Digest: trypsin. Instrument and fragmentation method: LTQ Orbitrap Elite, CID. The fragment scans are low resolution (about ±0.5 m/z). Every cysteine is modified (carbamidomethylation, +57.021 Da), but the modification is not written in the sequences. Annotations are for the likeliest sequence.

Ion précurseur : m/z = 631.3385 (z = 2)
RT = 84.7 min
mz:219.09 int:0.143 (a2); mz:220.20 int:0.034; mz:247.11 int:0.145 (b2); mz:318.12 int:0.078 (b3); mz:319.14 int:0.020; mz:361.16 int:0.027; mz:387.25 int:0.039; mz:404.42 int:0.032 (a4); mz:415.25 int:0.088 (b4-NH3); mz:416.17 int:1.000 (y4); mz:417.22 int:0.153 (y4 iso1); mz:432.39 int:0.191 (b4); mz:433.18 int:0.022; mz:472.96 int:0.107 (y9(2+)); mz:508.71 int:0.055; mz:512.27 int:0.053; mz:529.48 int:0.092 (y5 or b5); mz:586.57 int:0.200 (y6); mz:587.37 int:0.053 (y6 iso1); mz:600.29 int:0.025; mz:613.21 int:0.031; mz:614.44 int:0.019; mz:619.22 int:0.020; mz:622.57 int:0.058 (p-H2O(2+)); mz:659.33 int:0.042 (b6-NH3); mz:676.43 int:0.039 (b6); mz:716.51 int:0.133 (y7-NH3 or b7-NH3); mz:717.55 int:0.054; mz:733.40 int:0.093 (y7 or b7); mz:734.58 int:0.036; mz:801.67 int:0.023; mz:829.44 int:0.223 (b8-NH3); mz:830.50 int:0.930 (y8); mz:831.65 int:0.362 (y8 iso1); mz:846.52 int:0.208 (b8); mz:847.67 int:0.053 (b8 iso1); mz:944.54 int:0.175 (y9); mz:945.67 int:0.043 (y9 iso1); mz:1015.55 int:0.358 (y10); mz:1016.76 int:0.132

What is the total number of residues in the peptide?
Residues: 12.

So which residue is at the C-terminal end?
R (arginine).

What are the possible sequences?
#1 FVANPFGLPGSR, probability 99%

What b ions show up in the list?
b2, b3, b4, b6 and b8.

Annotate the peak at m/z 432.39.
Assignment for m/z 432.39: b4, i.e. the first 4 residues (FVAN), charge 1+.

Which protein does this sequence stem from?
Nonribosomal peptide synthetase DhbF (HNR31_002825, A0A7V9Z8P6), residues 1900 to 1911.

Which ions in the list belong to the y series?
y4, y6, y8, y9 and y10.